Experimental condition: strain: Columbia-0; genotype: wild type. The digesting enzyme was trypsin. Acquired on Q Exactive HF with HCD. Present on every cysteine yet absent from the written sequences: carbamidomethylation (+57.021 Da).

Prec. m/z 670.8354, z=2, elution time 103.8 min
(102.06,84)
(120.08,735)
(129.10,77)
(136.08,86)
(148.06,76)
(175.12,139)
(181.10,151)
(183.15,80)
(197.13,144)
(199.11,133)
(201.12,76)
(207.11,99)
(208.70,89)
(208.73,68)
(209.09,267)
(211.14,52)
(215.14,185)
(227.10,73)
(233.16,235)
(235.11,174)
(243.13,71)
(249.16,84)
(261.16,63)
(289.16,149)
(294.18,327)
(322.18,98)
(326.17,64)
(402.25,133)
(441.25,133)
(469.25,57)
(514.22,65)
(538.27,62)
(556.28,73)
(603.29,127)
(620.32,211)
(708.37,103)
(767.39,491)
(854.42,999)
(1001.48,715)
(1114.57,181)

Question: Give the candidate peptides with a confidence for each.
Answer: EPIFSFW(diox)LNR
Assignment confidence: highly likely
Not ruled out: n/a

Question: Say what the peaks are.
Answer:
y1+ 175.12
y2+ 289.16
y3+ 402.25
y4+ 620.32
y5+ 767.39
y6+ 854.42
y7+ 1001.48
y8+ 1114.57
b2+ 227.10
y4-NH3+ 603.29
b2-H2O+ 209.09
b3-H2O+ 322.18
b4-H2O+ 469.25
b5-H2O+ 556.28
a1+ 102.06
a2+ 199.11
internal PI-CO 183.15
internal FS-CO 207.11
internal PI 211.14
internal IF-CO 233.16
internal FS 235.11
internal IF 261.16
imm. F 120.08